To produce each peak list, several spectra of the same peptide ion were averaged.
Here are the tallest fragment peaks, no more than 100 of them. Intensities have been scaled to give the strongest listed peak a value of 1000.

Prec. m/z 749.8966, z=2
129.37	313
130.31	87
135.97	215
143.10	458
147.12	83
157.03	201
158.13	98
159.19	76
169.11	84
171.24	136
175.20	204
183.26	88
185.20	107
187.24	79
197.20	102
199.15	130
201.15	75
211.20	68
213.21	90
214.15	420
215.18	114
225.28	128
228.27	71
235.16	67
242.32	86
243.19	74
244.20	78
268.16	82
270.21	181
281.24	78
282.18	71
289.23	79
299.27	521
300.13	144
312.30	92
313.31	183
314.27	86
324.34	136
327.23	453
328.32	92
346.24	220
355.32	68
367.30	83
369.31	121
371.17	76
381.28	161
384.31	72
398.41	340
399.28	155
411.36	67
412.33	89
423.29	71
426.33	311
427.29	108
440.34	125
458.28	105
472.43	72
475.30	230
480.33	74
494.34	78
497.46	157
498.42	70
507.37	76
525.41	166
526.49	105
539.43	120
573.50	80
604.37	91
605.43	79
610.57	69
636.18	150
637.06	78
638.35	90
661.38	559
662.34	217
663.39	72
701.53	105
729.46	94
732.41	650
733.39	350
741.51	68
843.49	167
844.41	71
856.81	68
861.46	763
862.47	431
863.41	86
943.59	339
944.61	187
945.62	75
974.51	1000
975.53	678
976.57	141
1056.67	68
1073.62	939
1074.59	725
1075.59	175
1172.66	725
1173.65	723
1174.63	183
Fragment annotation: y1 175.20 | y3 289.23 | y4 346.24 | y5 475.30 | y6 604.37 | y7 661.38 | y8 732.41 | y9 861.46 | y10 974.51 | y11 1073.62 | y12 1172.66 | b3 214.15 | b4 327.23 | b5 426.33 | b6 525.41 | b7 638.35 | y5-NH3 458.28 | b6-H2O 507.37 | a4 299.27 | a6 497.46 | a7 610.57 | b5 13C 427.29 | y7 13C 662.34 | y8 13C 733.39 | y9 13C 862.47 | y10 13C 975.53 | y11 13C 1074.59
Possible sequences:
* GVGIVVLEAGEEGGGR, 99%
PTMs: none; Chemical formula: C63H107N19O23; Monoisotopic mass: 1497.7787 Da; Intensity explained: 53%; Order not fixed by the main ion series: G1-G3

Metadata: organism=Zea mays. The fragments were produced by HCD. The fragment scans are low resolution (about ±0.5 m/z).